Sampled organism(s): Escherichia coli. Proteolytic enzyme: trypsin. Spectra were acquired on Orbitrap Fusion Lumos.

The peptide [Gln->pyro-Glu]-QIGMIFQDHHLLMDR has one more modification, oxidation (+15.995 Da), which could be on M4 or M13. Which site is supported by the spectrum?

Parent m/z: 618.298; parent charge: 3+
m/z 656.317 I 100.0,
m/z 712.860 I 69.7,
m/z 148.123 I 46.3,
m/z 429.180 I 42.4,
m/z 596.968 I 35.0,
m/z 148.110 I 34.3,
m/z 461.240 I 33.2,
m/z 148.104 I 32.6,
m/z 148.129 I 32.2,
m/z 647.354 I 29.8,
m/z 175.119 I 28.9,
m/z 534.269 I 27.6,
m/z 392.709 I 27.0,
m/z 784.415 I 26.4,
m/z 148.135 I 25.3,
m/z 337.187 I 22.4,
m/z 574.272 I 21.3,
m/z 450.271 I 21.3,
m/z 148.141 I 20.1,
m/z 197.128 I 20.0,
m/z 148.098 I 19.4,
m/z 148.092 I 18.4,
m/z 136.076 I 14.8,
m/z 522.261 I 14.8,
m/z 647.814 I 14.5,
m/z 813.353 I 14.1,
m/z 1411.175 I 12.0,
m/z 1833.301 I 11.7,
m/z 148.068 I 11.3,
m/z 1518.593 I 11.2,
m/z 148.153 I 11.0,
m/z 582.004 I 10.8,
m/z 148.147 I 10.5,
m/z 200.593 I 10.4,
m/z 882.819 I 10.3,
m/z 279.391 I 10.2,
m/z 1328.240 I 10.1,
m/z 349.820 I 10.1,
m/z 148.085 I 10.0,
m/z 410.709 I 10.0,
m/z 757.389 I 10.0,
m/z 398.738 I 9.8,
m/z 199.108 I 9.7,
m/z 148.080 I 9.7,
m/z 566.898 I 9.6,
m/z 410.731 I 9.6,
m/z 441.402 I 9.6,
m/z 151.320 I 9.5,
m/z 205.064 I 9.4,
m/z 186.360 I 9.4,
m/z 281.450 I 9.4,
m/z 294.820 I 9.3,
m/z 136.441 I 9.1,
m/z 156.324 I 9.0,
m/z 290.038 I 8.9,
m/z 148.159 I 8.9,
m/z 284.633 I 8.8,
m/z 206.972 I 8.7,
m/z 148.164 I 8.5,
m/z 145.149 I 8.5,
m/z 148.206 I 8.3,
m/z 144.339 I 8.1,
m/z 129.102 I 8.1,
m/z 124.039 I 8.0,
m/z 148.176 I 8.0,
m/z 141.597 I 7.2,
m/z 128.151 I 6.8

Ion(s) b4 at 429.180, y7^2 at 461.240 and y11^2 at 712.860: match for M4, no match for M13. Result: site M4, [Gln->pyro-Glu]-QIGM[Oxidation]IFQDHHLLMDR.

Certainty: firm
Matched peaks: {"y10^2": 656.317, "y11^2": 712.860, "b4": 429.180, "parent-CH4SO^3": 596.968, "y7^2": 461.240, "y5": 647.354, "y1": 175.119, "y4": 534.269, "y6^2": 392.709, "y6": 784.415, "y9-NH3^2": 574.272, "a2": 197.128}